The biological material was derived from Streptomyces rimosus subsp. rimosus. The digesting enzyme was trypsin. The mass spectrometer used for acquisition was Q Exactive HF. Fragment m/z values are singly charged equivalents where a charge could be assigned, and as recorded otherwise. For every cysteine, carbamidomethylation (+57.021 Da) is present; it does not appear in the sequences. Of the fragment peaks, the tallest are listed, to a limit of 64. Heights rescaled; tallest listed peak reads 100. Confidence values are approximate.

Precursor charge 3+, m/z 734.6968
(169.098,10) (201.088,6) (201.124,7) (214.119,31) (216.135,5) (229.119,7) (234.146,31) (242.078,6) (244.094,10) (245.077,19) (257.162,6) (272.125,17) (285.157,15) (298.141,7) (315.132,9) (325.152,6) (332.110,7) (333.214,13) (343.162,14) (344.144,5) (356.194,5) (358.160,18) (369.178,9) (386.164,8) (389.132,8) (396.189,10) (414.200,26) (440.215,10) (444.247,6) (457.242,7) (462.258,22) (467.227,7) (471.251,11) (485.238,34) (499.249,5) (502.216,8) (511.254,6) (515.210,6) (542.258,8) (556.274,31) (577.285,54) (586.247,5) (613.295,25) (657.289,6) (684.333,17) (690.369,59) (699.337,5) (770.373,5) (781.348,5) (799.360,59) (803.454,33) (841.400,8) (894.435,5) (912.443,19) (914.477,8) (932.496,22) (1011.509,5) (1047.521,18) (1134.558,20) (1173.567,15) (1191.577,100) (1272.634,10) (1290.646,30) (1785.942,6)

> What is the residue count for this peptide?
The peptide has 23 residues.

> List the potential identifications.
AAAAEAAGADIVGSDELIDEVSK
Certainty: firm, 99%

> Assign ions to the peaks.
201.09 [int AE] | 201.12 [int DI-CO] | 214.12 [b3] | 216.14 [y2-H2O] | 229.12 [int DI] | 234.15 [y2] | 244.09 [int GAD] | 245.08 [int DE] | 257.16 [a4] | 272.13 [int AAE] | 285.16 [b4] | 315.13 [int AGAD] | 332.11 [int SDE] | 333.21 [y3] | 343.16 [int AAAE] | 344.14 [int DEV] | 358.16 [int DEL] | 389.13 [int GSDE] | 396.19 [b5-H2O] | 414.20 [b5] | 444.25 [y4-H2O] | 457.24 [a6] | 462.26 [y4] | 467.23 [b6-H2O] | 485.24 [b6] | 556.27 [b7] | 577.29 [y5] | 613.30 [b8] | 684.33 [b9] | 690.37 [y6] | 781.35 [b10-H2O] | 799.36 [b10] | 803.45 [y7] | 894.44 [b11-H2O] | 912.44 [b11] | 932.50 [y8] | 1011.51 [b12] | 1047.52 [y9] | 1134.56 [y10] | 1173.57 [y11-H2O] | 1191.58 [y11] | 1272.63 [y12-H2O] | 1290.65 [y12]